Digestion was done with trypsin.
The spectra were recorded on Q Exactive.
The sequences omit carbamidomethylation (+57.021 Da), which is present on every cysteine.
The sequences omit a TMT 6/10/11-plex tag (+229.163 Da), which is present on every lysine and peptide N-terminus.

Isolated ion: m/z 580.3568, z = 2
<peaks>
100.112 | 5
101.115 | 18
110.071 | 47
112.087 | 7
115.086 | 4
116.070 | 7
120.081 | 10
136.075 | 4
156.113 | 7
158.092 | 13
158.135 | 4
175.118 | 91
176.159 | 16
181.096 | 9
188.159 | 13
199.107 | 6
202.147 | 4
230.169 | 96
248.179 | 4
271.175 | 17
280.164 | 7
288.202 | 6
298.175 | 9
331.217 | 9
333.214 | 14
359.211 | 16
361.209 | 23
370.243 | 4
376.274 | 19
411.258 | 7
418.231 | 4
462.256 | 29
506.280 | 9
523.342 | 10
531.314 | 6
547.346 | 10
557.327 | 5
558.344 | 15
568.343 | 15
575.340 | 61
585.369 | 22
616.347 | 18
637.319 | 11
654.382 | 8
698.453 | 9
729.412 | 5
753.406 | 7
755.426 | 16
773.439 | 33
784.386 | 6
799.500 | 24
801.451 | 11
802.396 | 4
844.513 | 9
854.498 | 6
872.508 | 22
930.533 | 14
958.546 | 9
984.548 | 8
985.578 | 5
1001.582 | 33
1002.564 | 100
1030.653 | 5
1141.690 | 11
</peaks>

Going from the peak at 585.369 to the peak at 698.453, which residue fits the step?
The interval measures 113.084 and matches leucine or isoleucine (L/I), residue mass 113.084.

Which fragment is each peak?
230.169  cleaved tag
175.118  y1
575.340  b3
773.439  b5
462.256  b2
799.500  y7
361.209  b1
872.508  b6
585.369  y5
271.175  y2-17
755.426  b5-18
568.343  y5-17
333.214  a1
158.092  y1-17
547.346  a3
844.513  a6
698.453  y6
181.096  int. PT-18
298.175  int. PTV
654.382  b4-18
280.164  int. PTV-18
411.258  int. IPTV
112.087  R-17 immonium
854.498  b6-18
288.202  y2
199.107  int. PT
557.327  b3-18
370.243  y3-17

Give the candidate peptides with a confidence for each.
MTIPTVIR
Reliability: 0.99